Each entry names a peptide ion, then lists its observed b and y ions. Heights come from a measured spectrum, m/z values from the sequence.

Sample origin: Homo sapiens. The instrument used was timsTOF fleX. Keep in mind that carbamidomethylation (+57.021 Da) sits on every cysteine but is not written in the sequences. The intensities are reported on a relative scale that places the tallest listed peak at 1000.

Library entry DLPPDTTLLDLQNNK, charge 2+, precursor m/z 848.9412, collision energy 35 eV
[1468.764, 125] = y13
[1436.727, 500] = b13
[1371.711, 489] = y12
[1194.625, 102] = b11
[1159.632, 273] = y10
[1081.541, 716] = b10
[966.514, 557] = b9
[957.536, 511] = y8
[853.430, 477] = b8
[844.452, 330] = y7
[740.346, 727] = b7
[731.368, 875] = y6
[639.298, 534] = b6
[616.341, 1000] = y5
[503.257, 398] = y4
[326.171, 375] = b3
[229.118, 352] = b2

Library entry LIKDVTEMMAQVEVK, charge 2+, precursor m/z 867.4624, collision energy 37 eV
[1379.655, 512] = y12
[1132.574, 298] = b10
[1064.511, 702] = y9
[935.469, 238] = y8
[804.428, 286] = y7
[799.456, 762] = b7
[673.388, 405] = y6
[602.351, 1000] = y5
[569.366, 405] = b5
[474.292, 571] = y4

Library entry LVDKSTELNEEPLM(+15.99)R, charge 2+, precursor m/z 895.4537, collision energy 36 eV
[1334.626, 409] = y11
[1146.546, 108] = y9
[1017.503, 387] = y8
[904.419, 473] = y7
[886.488, 301] = b8
[790.376, 591] = y6
[773.404, 882] = b7
[661.334, 656] = y5
[644.361, 1000] = b6
[532.291, 720] = y4
[175.119, 97] = y1

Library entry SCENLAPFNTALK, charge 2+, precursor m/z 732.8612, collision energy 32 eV
[1318.610, 95] = b12
[1217.652, 57] = y11
[1088.610, 270] = y10
[974.567, 265] = y9
[861.483, 777] = y8
[790.446, 1000] = y7
[693.393, 175] = y6
[675.277, 564] = b6
[604.240, 232] = b5
[546.325, 294] = y5
[491.155, 251] = b4
[248.070, 242] = b2

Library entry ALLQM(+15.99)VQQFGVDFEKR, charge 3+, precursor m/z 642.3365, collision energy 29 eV
[1253.627, 338] = y10
[1125.569, 289] = y9
[997.510, 253] = y8
[928.492, 260] = b8
[870.941, 366] = y14^2+
[850.442, 331] = y7
[814.398, 1000] = y13^2+
[800.433, 282] = b7
[793.420, 324] = y6
[750.369, 845] = y12^2+
[694.352, 423] = y5
[676.852, 401] = y11^2+
[672.375, 444] = b6
[627.317, 373] = y10^2+
[579.325, 352] = y4
[573.307, 317] = b5
[563.288, 542] = y9^2+
[298.213, 296] = b3
[290.166, 528] = y4^2+

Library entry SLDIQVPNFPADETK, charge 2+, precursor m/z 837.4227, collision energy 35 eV
[1245.611, 351] = y11
[1117.552, 207] = y10
[1018.484, 838] = y9
[1014.525, 225] = b9
[921.431, 378] = y8
[807.388, 216] = y7
[753.414, 432] = b7
[660.320, 81] = y6
[656.361, 324] = b6
[557.293, 1000] = b5
[492.230, 676] = y4
[429.234, 739] = b4
[377.203, 522] = y3